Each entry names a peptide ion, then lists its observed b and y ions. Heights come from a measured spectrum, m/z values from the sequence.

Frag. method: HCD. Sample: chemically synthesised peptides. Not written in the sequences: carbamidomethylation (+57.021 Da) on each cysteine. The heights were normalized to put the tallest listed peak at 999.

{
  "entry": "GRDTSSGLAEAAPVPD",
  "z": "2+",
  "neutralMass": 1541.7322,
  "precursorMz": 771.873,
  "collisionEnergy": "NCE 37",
  "ions": [[214.130, 3, "b2"], [231.098, 999, "y2"], [329.157, 13, "b3"], [330.166, 12, "y3"], [387.691, 15, "b8^2"], [423.209, 33, "b9^2"], [427.219, 20, "y4"], [430.204, 4, "b4"], [487.731, 39, "b10^2"], [498.256, 11, "y5"], [517.237, 10, "b5"], [523.249, 25, "b11^2"], [604.269, 3, "b6"], [661.290, 26, "b7"], [774.374, 62, "b8"], [845.411, 55, "b9"], [974.454, 121, "b10"], [1045.491, 82, "b11"], [1116.528, 216, "b12"], [1213.581, 24, "b13"], [1214.590, 13, "y13"], [1312.649, 101, "b14"]]
}

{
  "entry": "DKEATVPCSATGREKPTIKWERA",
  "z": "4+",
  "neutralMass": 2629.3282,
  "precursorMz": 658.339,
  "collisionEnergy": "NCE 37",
  "ions": [[244.129, 186, "b2"], [246.156, 54, "y2"], [345.190, 40, "y5^2"], [373.172, 140, "b3"], [375.199, 47, "y3"], [444.209, 48, "b4"], [500.782, 76, "y8^2"], [545.257, 42, "b5"], [561.278, 218, "y4"], [630.660, 39, "y16^3"], [644.325, 69, "b6"], [663.011, 457, "y17^3"], [689.373, 165, "y5"], [786.436, 91, "y13^2"], [796.409, 53, "y21^3"], [802.457, 72, "y6"], [821.955, 119, "y14^2"], [865.471, 406, "y15^2"], [945.486, 310, "y16^2"], [994.013, 999, "y17^2"], [1000.557, 74, "y8"], [1043.547, 73, "y18^2"], [1094.071, 37, "y19^2"]]
}

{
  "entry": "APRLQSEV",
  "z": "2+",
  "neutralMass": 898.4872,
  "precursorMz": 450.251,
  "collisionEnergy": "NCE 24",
  "ions": [[118.086, 396, "y1"], [169.097, 18, "b2"], [247.129, 54, "y2"], [283.674, 78, "b5^2"], [325.198, 39, "b3"], [327.190, 130, "b6^2"], [334.161, 86, "y3"], [391.711, 605, "b7^2"], [414.732, 94, "y7^2"], [438.282, 49, "b4"], [566.341, 500, "b5"], [653.373, 397, "b6"], [731.405, 50, "y6"], [782.416, 999, "b7"], [828.457, 48, "y7"]]
}

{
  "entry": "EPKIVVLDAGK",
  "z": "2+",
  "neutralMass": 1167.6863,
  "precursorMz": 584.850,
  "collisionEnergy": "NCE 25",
  "ions": [[147.113, 140, "y1"], [204.134, 214, "y2"], [227.103, 19, "b2"], [275.171, 707, "y3"], [355.198, 28, "b3"], [390.198, 215, "y4"], [468.282, 58, "b4"], [471.803, 594, "y9^2"], [503.282, 265, "y5"], [520.329, 999, "y10^2"], [602.351, 409, "y6"], [701.419, 884, "y7"], [814.503, 473, "y8"], [894.529, 85, "b8"], [942.598, 131, "y9"], [1022.588, 49, "b10"]]
}

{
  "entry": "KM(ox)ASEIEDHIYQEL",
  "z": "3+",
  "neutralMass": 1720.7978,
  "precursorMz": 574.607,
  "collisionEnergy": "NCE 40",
  "ions": [[132.102, 871, "y1"], [174.091, 18, "b3^2"], [261.145, 35, "y2"], [276.138, 80, "b2"], [347.175, 31, "b3"], [434.207, 42, "b4"], [529.235, 999, "b9^2"], [563.249, 225, "b5"], [580.285, 19, "y9^2"], [585.777, 234, "b10^2"], [667.308, 46, "b11^2"], [676.333, 130, "b6"], [805.376, 67, "b7"], [920.403, 539, "b8"], [1057.462, 119, "b9"]]
}

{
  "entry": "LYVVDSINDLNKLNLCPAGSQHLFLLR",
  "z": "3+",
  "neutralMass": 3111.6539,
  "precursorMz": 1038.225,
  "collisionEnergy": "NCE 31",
  "ions": [[175.119, 108, "y1"], [277.155, 999, "b2"], [288.203, 48, "y2"], [376.223, 470, "b3"], [399.753, 23, "y6^2"], [401.287, 65, "y3"], [475.292, 60, "b4"], [507.298, 14, "y8^2"], [535.809, 53, "y9^2"], [548.355, 121, "y4"], [571.327, 24, "y10^2"], [590.318, 51, "b5"], [619.854, 376, "y11^2"], [661.440, 72, "y5"], [677.350, 43, "b6"], [687.867, 20, "b12^2"], [699.869, 109, "y12^2"], [756.411, 25, "y13^2"], [790.435, 21, "b7"], [798.498, 92, "y6"], [801.430, 38, "b14^2"], [813.433, 30, "y14^2"], [857.972, 34, "b15^2"], [869.975, 24, "y15^2"], [904.477, 8, "b8"], [926.557, 49, "y7"], [934.022, 37, "y16^2"], [991.044, 54, "y17^2"], [1013.589, 66, "y8"], [1019.504, 24, "b9"], [1047.586, 73, "y18^2"], [1070.611, 137, "y9"], [1105.099, 43, "y19^2"], [1132.589, 14, "b10"], [1141.648, 69, "y10"], [1162.121, 151, "y20^2"], [1218.663, 88, "y21^2"], [1226.618, 36, "b22^2"], [1238.700, 720, "y11"], [1246.631, 14, "b11"], [1262.179, 140, "y22^2"], [1319.692, 218, "y23^2"], [1356.694, 13, "b24^2"], [1369.226, 175, "y24^2"], [1374.726, 19, "b12"], [1398.731, 199, "y12"], [1511.815, 57, "y13"], [1601.853, 23, "b14"], [1625.858, 97, "y14"], [1714.937, 15, "b15"], [1738.942, 42, "y15"]]
}

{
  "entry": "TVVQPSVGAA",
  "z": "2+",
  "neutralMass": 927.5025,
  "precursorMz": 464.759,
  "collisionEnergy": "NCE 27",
  "ions": [[161.092, 611, "y2"], [201.123, 949, "b2"], [218.114, 215, "y3"], [300.192, 205, "b3"], [317.182, 123, "y4"], [428.250, 344, "b4"], [501.267, 774, "y6"], [612.335, 440, "b6"], [711.404, 141, "b7"], [768.425, 999, "b8"], [839.462, 200, "b9"]]
}

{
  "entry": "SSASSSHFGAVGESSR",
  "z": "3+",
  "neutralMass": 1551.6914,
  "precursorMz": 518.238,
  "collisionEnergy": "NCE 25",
  "ions": [[175.071, 204, "b2"], [175.119, 6, "y1"], [246.108, 21, "b3"], [262.151, 6, "y2"], [268.127, 10, "y5^2"], [317.661, 28, "y6^2"], [322.635, 3, "b7^2"], [333.140, 16, "b4"], [349.183, 48, "y3"], [353.180, 2, "y7^2"], [396.170, 2, "b8^2"], [420.173, 2, "b5"], [424.680, 3, "b9^2"], [455.225, 7, "y9^2"], [460.199, 17, "b10^2"], [478.226, 34, "y4"], [509.733, 11, "b11^2"], [523.754, 48, "y10^2"], [535.247, 265, "y5"], [538.244, 4, "b12^2"], [567.270, 56, "y11^2"], [602.765, 1, "b13^2"], [610.786, 155, "y12^2"], [634.315, 50, "y6"], [644.263, 7, "b7"], [646.281, 3, "b14^2"], [654.302, 640, "y13^2"], [689.821, 999, "y14^2"], [705.353, 20, "y7"], [733.337, 137, "y15^2"], [762.374, 79, "y8"], [791.332, 2, "b8"], [848.353, 8, "b9"], [909.442, 50, "y9"], [919.390, 70, "b10"], [1018.459, 7, "b11"], [1046.501, 4, "y10"], [1075.480, 1, "b12"], [1133.533, 1, "y11"]]
}

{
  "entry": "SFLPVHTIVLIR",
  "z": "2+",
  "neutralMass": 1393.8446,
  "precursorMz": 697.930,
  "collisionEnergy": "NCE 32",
  "ions": [[175.119, 108, "y1"], [235.108, 702, "b2"], [288.203, 26, "y2"], [348.192, 107, "b3"], [401.287, 46, "y3"], [426.277, 498, "y7^2"], [445.245, 44, "b4"], [475.811, 56, "y8^2"], [500.355, 79, "y4"], [524.337, 876, "y9^2"], [544.313, 17, "b5"], [580.879, 257, "y10^2"], [613.440, 132, "y5"], [654.414, 10, "y11^2"], [681.372, 24, "b6"], [714.487, 396, "y6"], [782.420, 24, "b7"], [851.546, 402, "y7"], [895.504, 12, "b8"], [950.615, 140, "y8"], [994.572, 17, "b9"], [1047.667, 999, "y9"], [1107.656, 13, "b10"], [1160.751, 54, "y10"], [1220.740, 6, "b11"]]
}

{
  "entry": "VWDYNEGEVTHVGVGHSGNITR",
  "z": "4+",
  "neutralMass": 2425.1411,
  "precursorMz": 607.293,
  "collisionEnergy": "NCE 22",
  "ions": [[175.119, 23, "y1"], [286.155, 248, "b2"], [314.170, 21, "y9^3"], [401.182, 66, "b3"], [445.569, 17, "y13^3"], [499.262, 19, "y10^2"], [540.613, 41, "y16^3"], [548.797, 51, "y11^2"], [560.315, 26, "y5"], [583.627, 21, "y17^3"], [617.326, 42, "y12^2"], [621.642, 126, "y18^3"], [647.347, 38, "y6"], [667.850, 29, "y13^2"], [675.996, 148, "y19^3"], [714.338, 999, "y20^3"], [717.384, 58, "y14^2"], [776.365, 216, "y21^3"], [807.331, 22, "b6"], [810.416, 100, "y16^2"], [874.937, 36, "y17^2"], [931.959, 37, "y18^2"]]
}

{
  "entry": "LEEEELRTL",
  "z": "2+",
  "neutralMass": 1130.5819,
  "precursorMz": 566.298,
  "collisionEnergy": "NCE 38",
  "ions": [[132.102, 246, "y1"], [243.134, 543, "b2"], [372.177, 52, "b3"], [389.251, 223, "y3"], [501.219, 42, "b4"], [502.335, 536, "y4"], [631.377, 337, "y5"], [760.420, 459, "y6"], [889.463, 999, "y7"], [1000.495, 134, "b8"], [1018.505, 385, "y8"]]
}

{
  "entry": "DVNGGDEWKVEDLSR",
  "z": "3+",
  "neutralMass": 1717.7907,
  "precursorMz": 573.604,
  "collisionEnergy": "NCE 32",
  "ions": [[175.119, 141, "y1"], [215.103, 284, "b2"], [262.151, 63, "y2"], [329.146, 39, "b3"], [375.235, 235, "y3"], [386.167, 10, "b4"], [423.738, 66, "y7^2"], [490.262, 151, "y4"], [516.777, 103, "y8^2"], [581.299, 54, "y9^2"], [619.305, 286, "y5"], [638.812, 59, "y10^2"], [667.323, 128, "y11^2"], [695.833, 454, "y12^2"], [718.373, 376, "y6"], [752.855, 999, "y13^2"], [846.468, 247, "y7"], [1032.547, 106, "y8"], [1161.590, 23, "y9"]]
}